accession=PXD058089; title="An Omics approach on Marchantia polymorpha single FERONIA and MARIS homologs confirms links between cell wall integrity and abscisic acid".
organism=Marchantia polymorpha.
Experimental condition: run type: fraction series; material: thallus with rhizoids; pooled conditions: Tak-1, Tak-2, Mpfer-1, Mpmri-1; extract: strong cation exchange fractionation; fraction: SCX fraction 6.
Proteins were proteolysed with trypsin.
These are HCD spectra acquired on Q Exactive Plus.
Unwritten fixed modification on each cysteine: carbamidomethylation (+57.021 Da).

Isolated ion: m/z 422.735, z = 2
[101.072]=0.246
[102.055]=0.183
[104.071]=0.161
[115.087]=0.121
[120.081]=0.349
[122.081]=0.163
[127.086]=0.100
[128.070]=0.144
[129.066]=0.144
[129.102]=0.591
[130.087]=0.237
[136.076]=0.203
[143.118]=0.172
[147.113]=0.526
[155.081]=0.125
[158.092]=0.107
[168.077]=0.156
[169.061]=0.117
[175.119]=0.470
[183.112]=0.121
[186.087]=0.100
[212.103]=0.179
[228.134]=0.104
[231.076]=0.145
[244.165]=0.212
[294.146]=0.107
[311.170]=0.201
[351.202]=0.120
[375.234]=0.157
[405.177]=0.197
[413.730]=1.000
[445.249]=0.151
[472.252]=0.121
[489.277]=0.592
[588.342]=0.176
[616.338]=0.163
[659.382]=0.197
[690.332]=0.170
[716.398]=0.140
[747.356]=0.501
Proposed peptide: QGAVNSLR
Conf.: secure
Modified residues: none
Intensity explained: 40%
Backbone bonds with an ion: 6 of 7
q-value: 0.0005
From protein: CTLH domain-containing protein (AXG93_1593s1510, A0A176WPG4)
Protein positions: 239-246
Organism: Marchantia polymorpha
Measured neutral mass: 843.455 Da
Order not shown by the fragments: S6-L7
Assigned peaks: 175.119 y1; 375.234 y3; 489.277 y4; 588.342 y5; 659.382 y6; 716.398 y7; 186.087 b2; 472.252 y4-NH3; 168.077 b2-H2O; 169.061 b2-NH3; 101.072 a1; 158.092 a2; 413.730 precursor-H2O²⁺; 228.134 GAV internal